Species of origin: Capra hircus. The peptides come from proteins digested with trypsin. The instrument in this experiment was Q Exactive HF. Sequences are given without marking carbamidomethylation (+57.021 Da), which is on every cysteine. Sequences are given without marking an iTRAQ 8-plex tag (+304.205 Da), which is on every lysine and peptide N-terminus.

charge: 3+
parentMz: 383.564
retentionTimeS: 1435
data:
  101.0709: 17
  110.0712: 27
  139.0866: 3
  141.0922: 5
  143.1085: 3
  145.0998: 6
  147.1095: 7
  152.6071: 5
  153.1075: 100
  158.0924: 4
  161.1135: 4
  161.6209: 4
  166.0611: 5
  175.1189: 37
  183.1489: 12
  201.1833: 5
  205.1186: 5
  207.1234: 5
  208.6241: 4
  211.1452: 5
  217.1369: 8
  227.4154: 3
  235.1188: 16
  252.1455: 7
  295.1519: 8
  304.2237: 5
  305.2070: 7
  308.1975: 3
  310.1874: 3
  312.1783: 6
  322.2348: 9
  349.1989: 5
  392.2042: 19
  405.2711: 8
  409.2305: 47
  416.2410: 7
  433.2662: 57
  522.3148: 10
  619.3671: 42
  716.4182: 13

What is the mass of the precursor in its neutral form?
M = (m/z − 1.00728) × 3 = 1147.670 Da.

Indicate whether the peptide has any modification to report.
No reportable modification.

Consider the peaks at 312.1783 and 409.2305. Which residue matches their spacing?
Measured gap 97.0522 versus residue mass 97.0528: a match to proline (P).

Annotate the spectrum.
175.1189 (y1), 312.1783 (y2), 409.2305 (y3), 205.1186 (y3^2+), 522.3148 (y4), 619.3671 (y5), 310.1874 (y5^2+), 716.4182 (y6), 433.2662 (b1), 158.0924 (y1-17), 295.1519 (y2-17), 392.2042 (y3-17), 183.1489 (internal PL-28), 207.1234 (internal PH-28), 211.1452 (internal PL), 235.1188 (internal PH), 308.1975 (internal PPL), 101.0709 (immonium Q), 110.0712 (immonium H)

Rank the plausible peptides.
{"QPPLPHR": 0.99}

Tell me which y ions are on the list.
y1, y2, y3, y4, y5 and y6.